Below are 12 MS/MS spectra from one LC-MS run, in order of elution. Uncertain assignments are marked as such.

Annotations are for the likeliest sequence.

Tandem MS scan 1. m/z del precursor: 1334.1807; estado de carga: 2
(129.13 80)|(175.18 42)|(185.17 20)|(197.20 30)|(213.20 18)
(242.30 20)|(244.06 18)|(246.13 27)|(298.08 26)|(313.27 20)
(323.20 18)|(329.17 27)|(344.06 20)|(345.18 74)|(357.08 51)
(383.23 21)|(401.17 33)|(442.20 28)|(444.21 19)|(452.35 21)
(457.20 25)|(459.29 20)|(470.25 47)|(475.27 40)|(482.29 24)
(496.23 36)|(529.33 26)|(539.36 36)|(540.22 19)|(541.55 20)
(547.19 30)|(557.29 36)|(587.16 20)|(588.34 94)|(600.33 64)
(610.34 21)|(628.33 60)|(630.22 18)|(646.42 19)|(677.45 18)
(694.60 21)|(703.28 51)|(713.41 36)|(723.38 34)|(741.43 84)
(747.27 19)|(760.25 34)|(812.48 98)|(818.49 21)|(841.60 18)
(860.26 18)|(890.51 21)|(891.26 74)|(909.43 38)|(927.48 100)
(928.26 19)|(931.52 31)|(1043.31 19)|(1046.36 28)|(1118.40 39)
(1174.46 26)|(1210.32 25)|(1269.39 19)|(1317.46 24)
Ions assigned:
* 475.27 = y4+
* 588.34 = y5+ +L
* 703.28 = y6+ +D
* 818.49 = y7+ +D
* 931.52 = y8+ +I
* 1174.46 = y11+ +GAD
* 470.25 = b4+
* 557.29 = b5+ +S
* 628.33 = b6+ +A
* 741.43 = b7+ +I
* 812.48 = b8+ +A
* 927.48 = b9+ +N[+0.9840]
* 129.13 = y1-H2O+
* 329.17 = y3-H2O+
* 457.20 = y4-H2O+
* 323.20 = b3-H2O+
* 452.35 = b4-H2O+
* 539.36 = b5-H2O+
* 610.34 = b6-H2O+
* 723.38 = b7-H2O+
* 909.43 = b9-H2O+
* 313.27 = a3+
* 442.20 = a4+
* 529.33 = a5+
* 600.33 = a6+
* 713.41 = a7+
Suggested sequence: KVLESAIAN[+0.9840]AEHNDGADIDDLKVTK (probable); KVLESAIANAEHN[+0.9840]DGADIDDLKVTK (outside chance)
The fragments leave the site open.
Formula: C113H187N31O43; Mass error: +2.6 ppm; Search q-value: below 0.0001

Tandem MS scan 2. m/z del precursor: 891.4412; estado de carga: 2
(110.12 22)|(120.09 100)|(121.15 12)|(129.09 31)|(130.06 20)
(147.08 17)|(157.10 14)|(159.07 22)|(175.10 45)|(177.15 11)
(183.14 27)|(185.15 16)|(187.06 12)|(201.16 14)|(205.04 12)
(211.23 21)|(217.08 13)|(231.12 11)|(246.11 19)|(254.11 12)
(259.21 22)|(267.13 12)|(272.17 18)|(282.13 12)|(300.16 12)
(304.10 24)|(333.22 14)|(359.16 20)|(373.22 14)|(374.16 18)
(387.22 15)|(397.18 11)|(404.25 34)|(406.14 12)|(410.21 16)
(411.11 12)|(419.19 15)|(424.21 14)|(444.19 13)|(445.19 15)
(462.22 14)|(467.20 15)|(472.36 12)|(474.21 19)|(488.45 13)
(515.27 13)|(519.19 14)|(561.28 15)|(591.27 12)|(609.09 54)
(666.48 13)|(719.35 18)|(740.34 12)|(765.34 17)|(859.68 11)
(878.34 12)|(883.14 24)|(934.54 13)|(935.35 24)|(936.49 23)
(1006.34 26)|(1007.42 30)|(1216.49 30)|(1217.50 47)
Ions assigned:
* 175.10 = y1+ +R
* 333.22 = y3+ +GT
* 462.22 = y4+ +E
* 591.27 = y5+ +E
* 719.35 = y6+ +K
* 935.35 = y8+ +SE
* 1006.34 = y9+ +A
* 1216.49 = y11+ +PI
* 609.09 = y11++
* 666.48 = y12++ +N[+0.9840]
* 157.10 = b2+ +VG
* 304.10 = b3+ +F
* 934.54 = b9+
* 444.19 = y4-H2O+
* 445.19 = y4-NH3+
* 129.09 = a2+
* 120.09 = immonium F
Suggested sequence: VGFFN[+0.9840]PIASEKEEGTR (favoured)

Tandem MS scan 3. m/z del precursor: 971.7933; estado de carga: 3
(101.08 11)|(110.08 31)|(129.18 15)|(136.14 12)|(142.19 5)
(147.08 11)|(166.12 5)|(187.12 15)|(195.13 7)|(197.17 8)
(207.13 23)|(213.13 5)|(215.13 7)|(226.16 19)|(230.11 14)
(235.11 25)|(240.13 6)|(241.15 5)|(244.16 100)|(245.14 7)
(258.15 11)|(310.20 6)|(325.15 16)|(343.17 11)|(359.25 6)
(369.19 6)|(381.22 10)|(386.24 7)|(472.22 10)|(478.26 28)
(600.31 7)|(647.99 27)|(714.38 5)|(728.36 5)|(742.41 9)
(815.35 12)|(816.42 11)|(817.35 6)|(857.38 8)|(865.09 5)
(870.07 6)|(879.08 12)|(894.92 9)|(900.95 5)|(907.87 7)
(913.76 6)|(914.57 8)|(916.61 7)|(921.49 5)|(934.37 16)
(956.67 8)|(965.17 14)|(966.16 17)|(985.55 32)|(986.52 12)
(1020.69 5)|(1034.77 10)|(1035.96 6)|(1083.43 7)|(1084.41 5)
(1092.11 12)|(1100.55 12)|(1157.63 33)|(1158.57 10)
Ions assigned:
* 147.08 = y1+ +K
* 244.16 = y2+ +P
* 381.22 = y3+ +H
* 478.26 = y4+ +P
* 728.36 = y6+ +SY
* 815.35 = y7+ +S
* 985.55 = y9+ +GL
* 1100.55 = y10+ +N[+0.9840]
* 647.99 = y12++ +HG
* 1034.77 = y18++
* 1092.11 = y19++ +D
* 934.37 = y24+++
* 215.13 = b2+ +LT
* 343.17 = b3+ +Q
* 472.22 = b4+ +E
* 600.31 = b5+ +Q
* 879.08 = b14++
* 907.87 = b15++ +G
* 965.17 = b16++ +N[+0.9840]
* 129.18 = y1-H2O+
* 226.16 = y2-H2O+
* 197.17 = b2-H2O+
* 325.15 = b3-H2O+
* 714.38 = b6-NH3+
* 870.07 = b14-H2O++
* 187.12 = a2+
* 1157.63 = y11+ or y20++
* 966.16 = precursor-H2O+++
* 110.08 = immonium H
* 136.14 = immonium Y
* 986.52 = y9+ iso1
Suggested sequence: LTQEQMDNFRQEVHGN[+0.9840]GLSSYPHPK (probable)
Formula: C125H189N37O42S; Mass error: +2.4 ppm; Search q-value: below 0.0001

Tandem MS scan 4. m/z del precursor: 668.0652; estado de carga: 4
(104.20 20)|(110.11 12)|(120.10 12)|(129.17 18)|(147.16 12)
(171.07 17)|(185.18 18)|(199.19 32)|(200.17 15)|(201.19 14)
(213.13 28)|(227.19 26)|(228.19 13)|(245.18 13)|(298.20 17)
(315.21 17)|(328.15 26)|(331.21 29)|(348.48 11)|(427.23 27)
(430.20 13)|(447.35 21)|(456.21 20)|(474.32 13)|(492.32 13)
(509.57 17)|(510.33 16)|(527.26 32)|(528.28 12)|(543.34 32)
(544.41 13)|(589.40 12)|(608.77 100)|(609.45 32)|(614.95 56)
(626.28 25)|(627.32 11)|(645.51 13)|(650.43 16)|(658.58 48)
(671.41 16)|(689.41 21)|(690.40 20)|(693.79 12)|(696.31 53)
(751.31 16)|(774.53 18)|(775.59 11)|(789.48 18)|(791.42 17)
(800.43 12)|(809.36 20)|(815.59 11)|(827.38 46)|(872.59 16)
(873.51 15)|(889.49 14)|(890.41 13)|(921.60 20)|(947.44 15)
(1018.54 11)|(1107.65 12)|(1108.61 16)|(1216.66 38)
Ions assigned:
* 331.21 = y3+ +VGR
* 543.34 = y5+ +PD
* 671.41 = y6+ +K
* 800.43 = y7+ +E
* 947.44 = y8+ +F
* 474.32 = y8++
* 1018.54 = y9+ +A
* 1216.66 = y11+ +PT
* 658.58 = y12++ +V
* 693.79 = y13++ +A
* 921.60 = y17++
* 614.95 = y17+++
* 427.23 = b4+
* 696.31 = b7+ +PDG
* 827.38 = b8+ +M
* 809.36 = b8-H2O+
* 298.20 = a3+
* 608.77 = y11++ or y17-H2O+++
* 815.59 = y15++ or y23+++
* 110.11 = immonium H
* 120.10 = immonium F
* 544.41 = y5+ iso1
Suggested sequence: HSTTPDGMPDDQAVPTAFEKPDVGR as its M+1 isotope (secure)
Formula: C113H174N32O41S; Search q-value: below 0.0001

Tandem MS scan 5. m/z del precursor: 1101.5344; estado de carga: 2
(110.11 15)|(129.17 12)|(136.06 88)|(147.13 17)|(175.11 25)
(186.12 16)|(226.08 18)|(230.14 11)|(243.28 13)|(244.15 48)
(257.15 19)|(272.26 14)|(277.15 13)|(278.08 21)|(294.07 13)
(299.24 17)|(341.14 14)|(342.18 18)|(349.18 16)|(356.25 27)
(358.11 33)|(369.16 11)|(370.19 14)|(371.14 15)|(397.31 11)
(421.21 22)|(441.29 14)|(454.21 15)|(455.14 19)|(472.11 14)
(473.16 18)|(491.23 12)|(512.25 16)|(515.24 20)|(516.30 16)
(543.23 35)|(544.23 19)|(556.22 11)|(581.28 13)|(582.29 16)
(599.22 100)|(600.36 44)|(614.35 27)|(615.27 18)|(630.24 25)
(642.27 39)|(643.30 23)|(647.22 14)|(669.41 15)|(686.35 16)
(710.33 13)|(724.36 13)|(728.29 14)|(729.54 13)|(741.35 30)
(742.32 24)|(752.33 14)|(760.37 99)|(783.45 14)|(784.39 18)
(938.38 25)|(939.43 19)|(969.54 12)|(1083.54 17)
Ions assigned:
* 147.13 = y1+ +K
* 244.15 = y2+ +P
* 358.11 = y3+ +N
* 599.22 = y6+ +PGS
* 728.29 = y7+ +E
* 938.38 = y9+ +PL
* 186.12 = b2+ +GQ
* 349.18 = b3+ +Y
* 543.23 = b5+ +GH
* 642.27 = b6+ +V
* 741.35 = b7+ +V
* 969.54 = b9+ +ID
* 129.17 = y1-H2O+
* 226.08 = y2-H2O+
* 341.14 = y3-NH3+
* 581.28 = y6-H2O+
* 582.29 = y6-NH3+
* 710.33 = y7-H2O+
* 724.36 = b7-NH3+
* 515.24 = a5+
* 614.35 = a6+
* 1083.54 = y10-H2O+ or b10-NH3+
* 110.11 = immonium H
* 136.06 = immonium Y
* 600.36 = y6+ iso1
* 939.43 = y9+ iso1
Suggested sequence: GQYGHVVIDMYPLEPGSNPK as its M+1 isotope (outside chance); GQYGHVVIDMYPLEPGSN[+0.9840]PK (outside chance)

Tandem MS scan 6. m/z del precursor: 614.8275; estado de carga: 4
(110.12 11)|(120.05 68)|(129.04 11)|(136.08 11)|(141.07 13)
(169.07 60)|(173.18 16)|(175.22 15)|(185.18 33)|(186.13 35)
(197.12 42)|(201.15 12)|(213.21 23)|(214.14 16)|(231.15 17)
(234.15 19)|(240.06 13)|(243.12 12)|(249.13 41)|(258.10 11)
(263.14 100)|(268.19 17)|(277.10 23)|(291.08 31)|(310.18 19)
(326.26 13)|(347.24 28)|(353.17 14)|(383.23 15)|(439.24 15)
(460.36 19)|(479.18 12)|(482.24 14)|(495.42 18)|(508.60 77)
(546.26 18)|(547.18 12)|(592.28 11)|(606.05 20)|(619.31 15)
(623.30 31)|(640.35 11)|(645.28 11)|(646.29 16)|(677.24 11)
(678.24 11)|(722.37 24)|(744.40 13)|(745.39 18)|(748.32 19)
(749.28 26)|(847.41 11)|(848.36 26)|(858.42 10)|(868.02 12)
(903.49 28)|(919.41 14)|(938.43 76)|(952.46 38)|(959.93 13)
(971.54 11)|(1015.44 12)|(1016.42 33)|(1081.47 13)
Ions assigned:
* 175.22 = y1+ +R
* 383.23 = y3+ +AH
* 482.24 = y4+ +V
* 619.31 = y5+ +H
* 495.42 = y9++
* 868.02 = y15++
* 903.49 = y16++ +A
* 959.93 = y17++ +I
* 197.12 = b2+ +[+26.0157]-LG
* 310.18 = b3+ +I
* 439.24 = b4+ +E
* 722.37 = b7+ +VIA
* 677.24 = b12++
* 919.41 = b17++
* 971.54 = y9-H2O+
* 169.07 = a2+
* 110.12 = immonium H
* 136.08 = immonium Y
Suggested sequence: [+26.0157]-LGIEVIAVDRYPDAPAMHVAHR (favoured)

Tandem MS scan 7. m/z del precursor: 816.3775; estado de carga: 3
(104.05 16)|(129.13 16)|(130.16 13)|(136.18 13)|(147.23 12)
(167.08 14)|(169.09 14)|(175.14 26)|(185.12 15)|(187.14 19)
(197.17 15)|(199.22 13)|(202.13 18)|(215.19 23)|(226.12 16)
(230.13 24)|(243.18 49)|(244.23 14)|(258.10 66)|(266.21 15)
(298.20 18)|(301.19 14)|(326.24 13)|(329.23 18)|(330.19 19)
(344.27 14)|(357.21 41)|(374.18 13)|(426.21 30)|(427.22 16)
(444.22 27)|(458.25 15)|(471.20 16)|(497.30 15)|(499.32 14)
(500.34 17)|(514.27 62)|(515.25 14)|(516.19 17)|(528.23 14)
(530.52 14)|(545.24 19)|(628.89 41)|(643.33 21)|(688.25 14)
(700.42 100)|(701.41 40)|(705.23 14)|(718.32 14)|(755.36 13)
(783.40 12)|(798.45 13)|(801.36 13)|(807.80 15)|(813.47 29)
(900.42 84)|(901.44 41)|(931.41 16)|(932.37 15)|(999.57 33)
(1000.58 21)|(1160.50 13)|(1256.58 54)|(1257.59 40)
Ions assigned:
* 175.14 = y1+ +R
* 514.27 = y4+ +PVE[+14.0157]
* 643.33 = y5+ +E
* 700.42 = y6+ +G
* 813.47 = y7+ +L
* 900.42 = y8+ +S
* 999.57 = y9+ +V
* 500.34 = y9++
* 1256.58 = y11+ +PC[+57.0215]
* 628.89 = y11++
* 202.13 = b2+ +SN
* 330.19 = b3+ +Q
* 444.22 = b4+ +N
* 545.24 = b5+ +T
* 705.23 = b6+ +C[+57.0215]
* 301.19 = y2-NH3+
* 497.30 = y4-NH3+
* 185.12 = b2-NH3+
* 426.21 = b4-H2O+
* 528.23 = b5-NH3+
* 688.25 = b6-NH3+
* 801.36 = b7-NH3+
* 104.05 = immonium M
* 515.25 = y4+ iso1
* 701.41 = y6+ iso1
* 901.44 = y8+ iso1
* 1000.58 = y9+ iso1
* 1257.59 = y11+ iso1
Suggested sequence: SNQNTC[+57.0215]INQMPC[+57.0215]VSLGEPVE[+14.0157]R (probable)
Formula: C98H163N31O36S3; Mass error: +2.8 ppm; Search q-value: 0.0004

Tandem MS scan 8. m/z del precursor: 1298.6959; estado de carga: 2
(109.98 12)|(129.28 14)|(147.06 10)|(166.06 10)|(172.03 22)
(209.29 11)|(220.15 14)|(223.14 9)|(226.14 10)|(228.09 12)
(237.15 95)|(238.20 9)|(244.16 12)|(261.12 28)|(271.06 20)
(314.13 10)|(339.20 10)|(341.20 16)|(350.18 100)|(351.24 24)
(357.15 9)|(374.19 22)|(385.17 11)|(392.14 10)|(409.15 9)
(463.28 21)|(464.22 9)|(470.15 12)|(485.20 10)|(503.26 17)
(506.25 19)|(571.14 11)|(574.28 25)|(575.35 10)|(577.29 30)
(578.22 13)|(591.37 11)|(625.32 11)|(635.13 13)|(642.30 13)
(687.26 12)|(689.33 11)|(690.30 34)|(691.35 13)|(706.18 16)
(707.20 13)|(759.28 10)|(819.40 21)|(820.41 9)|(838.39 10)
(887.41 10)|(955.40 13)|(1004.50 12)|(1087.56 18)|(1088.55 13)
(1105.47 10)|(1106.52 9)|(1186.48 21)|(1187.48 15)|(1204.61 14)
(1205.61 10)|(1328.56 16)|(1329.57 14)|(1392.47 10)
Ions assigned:
* 147.06 = y1+ +K
* 261.12 = y2+ +N
* 374.19 = y3+ +L
* 503.26 = y4+ +E
* 574.28 = y5+ +A
* 687.26 = y6+ +L
* 887.41 = y8+ +EA
* 237.15 = b2+ +VH
* 350.18 = b3+ +I
* 463.28 = b4+ +I
* 577.29 = b5+ +N
* 690.30 = b6+ +L
* 819.40 = b7+ +E
* 1004.50 = b8+ +K[+57.0215]
* 1105.47 = b9+ +T
* 1204.61 = b10+ +V
* 357.15 = y3-NH3+
* 485.20 = y4-H2O+
* 1087.56 = b9-H2O+
* 109.98 = immonium H
* 351.24 = b3+ iso1
* 575.35 = y5+ iso1
* 578.22 = b5+ iso1
* 691.35 = b6+ iso1
* 820.41 = b7+ iso1
* 1205.61 = b10+ iso1
Suggested sequence: VHIINLEK[+57.0215]TVPM[+15.9949]FNEALAELNK (favoured)

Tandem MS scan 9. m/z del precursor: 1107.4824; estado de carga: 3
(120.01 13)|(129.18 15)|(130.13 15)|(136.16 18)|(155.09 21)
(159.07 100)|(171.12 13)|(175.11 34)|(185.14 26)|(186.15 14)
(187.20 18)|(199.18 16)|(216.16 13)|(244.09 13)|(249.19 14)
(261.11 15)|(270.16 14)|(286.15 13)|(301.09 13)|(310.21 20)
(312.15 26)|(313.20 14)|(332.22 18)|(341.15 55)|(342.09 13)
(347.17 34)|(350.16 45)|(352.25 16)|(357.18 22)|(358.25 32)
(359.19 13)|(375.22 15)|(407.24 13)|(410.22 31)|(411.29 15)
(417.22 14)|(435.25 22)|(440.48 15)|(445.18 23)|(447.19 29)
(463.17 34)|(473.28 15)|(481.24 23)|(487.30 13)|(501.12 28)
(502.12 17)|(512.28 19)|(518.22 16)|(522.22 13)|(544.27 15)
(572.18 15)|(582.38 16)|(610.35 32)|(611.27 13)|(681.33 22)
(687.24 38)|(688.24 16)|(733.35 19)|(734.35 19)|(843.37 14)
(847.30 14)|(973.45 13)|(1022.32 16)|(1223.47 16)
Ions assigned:
* 310.21 = y2+ +YK
* 447.19 = y3+ +H
* 518.22 = y4+ +A
* 733.35 = y6+ +NT
* 847.30 = y7+ +N
* 1223.47 = y11+
* 734.35 = y13++ +ML
* 155.09 = b2+ +[+26.0157]-AG
* 341.15 = b3+ +W
* 501.12 = b4+ +C[+57.0215]
* 572.18 = b5+ +A
* 687.24 = b6+ +D
* 544.27 = a5+
* 120.01 = immonium F
* 136.16 = immonium Y
* 159.07 = immonium W
* 688.24 = b6+ iso1
Suggested sequence: [+26.0157]-AGWC[+57.0215]ADYNEPTSFLNTMLSDSSNNTAHYK (uncertain)

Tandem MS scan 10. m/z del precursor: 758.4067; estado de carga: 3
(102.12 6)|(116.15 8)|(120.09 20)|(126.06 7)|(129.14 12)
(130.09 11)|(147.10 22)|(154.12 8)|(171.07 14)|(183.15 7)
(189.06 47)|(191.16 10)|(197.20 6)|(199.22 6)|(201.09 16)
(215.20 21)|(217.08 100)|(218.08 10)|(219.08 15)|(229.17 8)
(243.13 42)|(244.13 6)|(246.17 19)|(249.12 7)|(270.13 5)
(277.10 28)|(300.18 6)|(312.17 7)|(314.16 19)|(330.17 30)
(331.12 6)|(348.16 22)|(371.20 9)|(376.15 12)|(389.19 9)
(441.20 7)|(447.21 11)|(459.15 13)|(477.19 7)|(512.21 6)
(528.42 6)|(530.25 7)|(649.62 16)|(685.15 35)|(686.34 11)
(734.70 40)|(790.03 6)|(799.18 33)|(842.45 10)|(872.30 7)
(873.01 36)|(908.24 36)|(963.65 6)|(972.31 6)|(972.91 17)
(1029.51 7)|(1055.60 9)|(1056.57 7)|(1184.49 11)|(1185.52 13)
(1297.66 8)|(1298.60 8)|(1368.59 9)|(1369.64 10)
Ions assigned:
* 147.10 = y1+ +K
* 246.17 = y2+ +V
* 389.19 = y3+ +E[+14.0157]
* 842.45 = y7+
* 1055.60 = y9+ +NV
* 528.42 = y9++
* 1297.66 = y11+ +LE
* 649.62 = y11++
* 685.15 = y12++ +A
* 734.70 = y13++ +V
* 799.18 = y14++ +E
* 908.24 = y16++ +AF
* 972.91 = y17++ +E
* 1029.51 = y18++ +L
* 217.08 = b2+ +SE
* 330.17 = b3+ +L
* 459.15 = b4+ +E
* 530.25 = b5+ +A
* 129.14 = y1-H2O+
* 229.17 = y2-NH3+
* 371.20 = y3-H2O+
* 790.03 = y14-H2O++
* 963.65 = y17-H2O++
* 312.17 = b3-H2O+
* 441.20 = b4-H2O+
* 512.21 = b5-H2O+
* 189.06 = a2+
* 120.09 = immonium F
* 1056.57 = y9+ iso1
* 1298.60 = y11+ iso1
Suggested sequence: SELEAFEVALENVRPTVE[+14.0157]VK (probable)
Formula: C101H165N25O34; Mass error: +1.4 ppm; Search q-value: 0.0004

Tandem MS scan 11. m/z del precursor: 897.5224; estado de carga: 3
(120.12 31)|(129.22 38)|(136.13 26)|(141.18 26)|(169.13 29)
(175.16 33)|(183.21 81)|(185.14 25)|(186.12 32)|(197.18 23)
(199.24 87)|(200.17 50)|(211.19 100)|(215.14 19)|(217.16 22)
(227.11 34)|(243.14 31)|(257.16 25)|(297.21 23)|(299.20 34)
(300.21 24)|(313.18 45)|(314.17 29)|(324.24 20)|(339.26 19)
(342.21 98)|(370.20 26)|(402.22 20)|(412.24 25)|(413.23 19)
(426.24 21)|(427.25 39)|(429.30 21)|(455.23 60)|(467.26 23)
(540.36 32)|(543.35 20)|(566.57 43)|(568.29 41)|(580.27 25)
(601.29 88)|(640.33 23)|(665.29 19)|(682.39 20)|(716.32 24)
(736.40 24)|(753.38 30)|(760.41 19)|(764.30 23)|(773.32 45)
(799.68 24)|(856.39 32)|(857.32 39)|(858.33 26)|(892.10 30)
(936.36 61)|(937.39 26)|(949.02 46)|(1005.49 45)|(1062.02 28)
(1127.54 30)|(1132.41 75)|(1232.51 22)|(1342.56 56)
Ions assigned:
* 175.16 = y1+ +R
* 601.29 = y5+
* 716.32 = y6+ +N[+0.9840]
* 773.32 = y7+ +G
* 936.36 = y8+ +Y
* 1132.41 = y10+ +PV
* 1342.56 = y12+ +PL
* 736.40 = y13++ +K
* 764.30 = y14++ +G
* 799.68 = y15++ +A
* 856.39 = y16++ +L
* 892.10 = y17++ +A
* 949.02 = y18++ +N
* 1005.49 = y19++ +L
* 1062.02 = y20++ +I
* 1127.54 = y21++ +M
* 1232.51 = y23++ +PL
* 227.11 = b2+ +LI
* 324.24 = b3+ +P
* 568.29 = b5+ +LM
* 199.24 = a2+
* 136.13 = immonium Y
* 937.39 = y8+ iso1
Suggested sequence: LIPLMILNALAGKPLPVYGN[+0.9840]GQQIR (secure)
Formula: C124H208N32O32S; Mass error: +3.7 ppm; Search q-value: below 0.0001

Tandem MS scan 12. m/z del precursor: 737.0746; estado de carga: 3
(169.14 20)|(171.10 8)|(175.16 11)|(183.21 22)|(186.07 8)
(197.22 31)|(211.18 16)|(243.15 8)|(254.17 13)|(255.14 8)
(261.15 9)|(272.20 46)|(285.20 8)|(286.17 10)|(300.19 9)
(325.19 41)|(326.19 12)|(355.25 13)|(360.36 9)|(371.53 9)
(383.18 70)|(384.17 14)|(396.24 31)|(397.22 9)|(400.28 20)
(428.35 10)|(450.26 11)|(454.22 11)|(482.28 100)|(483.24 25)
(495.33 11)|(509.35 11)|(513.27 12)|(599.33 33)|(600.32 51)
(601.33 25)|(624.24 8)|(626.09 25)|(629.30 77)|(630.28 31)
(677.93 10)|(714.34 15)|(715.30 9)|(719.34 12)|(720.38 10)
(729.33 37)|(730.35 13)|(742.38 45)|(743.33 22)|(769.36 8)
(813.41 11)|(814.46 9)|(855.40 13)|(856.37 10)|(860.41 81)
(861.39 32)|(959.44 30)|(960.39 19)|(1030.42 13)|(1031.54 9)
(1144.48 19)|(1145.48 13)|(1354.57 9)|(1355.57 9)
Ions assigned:
* 175.16 = y1+ +R
* 272.20 = y2+ +P
* 400.28 = y3+ +Q
* 513.27 = y4+ +L
* 600.32 = y5+ +S
* 729.33 = y6+ +E
* 860.41 = y7+ +M
* 959.44 = y8+ +V
* 1030.42 = y9+ +A
* 1144.48 = y10+ +N
* 1354.57 = y12+ +PL
* 677.93 = y12++
* 197.22 = b2+ +[+26.0157]-VA
* 254.17 = b3+ +G
* 383.18 = b4+ +E
* 482.28 = b5+ +V
* 742.38 = b7+ +FI
* 855.40 = b8+ +L
* 428.35 = b8++
* 626.09 = b12++
* 495.33 = y4-H2O+
* 169.14 = a2+
* 454.22 = a5+
* 629.30 = b6+ or y11++
* 384.17 = b4+ iso1
* 483.24 = b5+ iso1
* 730.35 = y6+ iso1
* 743.33 = b7+ iso1
* 861.39 = y7+ iso1
* 960.39 = y8+ iso1
* 1031.54 = y9+ iso1
* 1145.48 = y10+ iso1
* 1355.57 = y12+ iso1
Suggested sequence: [+26.0157]-VAGEVFILPLNAVMESLQPR (probable)
Mass error: +1.9 ppm; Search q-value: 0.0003

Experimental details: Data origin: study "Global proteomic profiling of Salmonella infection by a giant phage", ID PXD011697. Sample origin: Salmonella phage SPN3US. The study asks whether mass spectrometry can characterise the proteome of the giant Salmonella phage SPN3US during liquid infection of Salmonella Typhimurium. Cultures were infected with phage or mock-infected with buffer and sampled at several time points after infection. Whole-cell proteins were separated by SDS-PAGE and each lane was cut into slices for LC-MS/MS. Sample details: material: cells; medium: M9CA medium with glucose. Protein digestion was performed with trypsin. Analysis was carried out on Orbitrap Fusion Lumos. Fragments were measured at unit resolution, so match them within 0.5 m/z.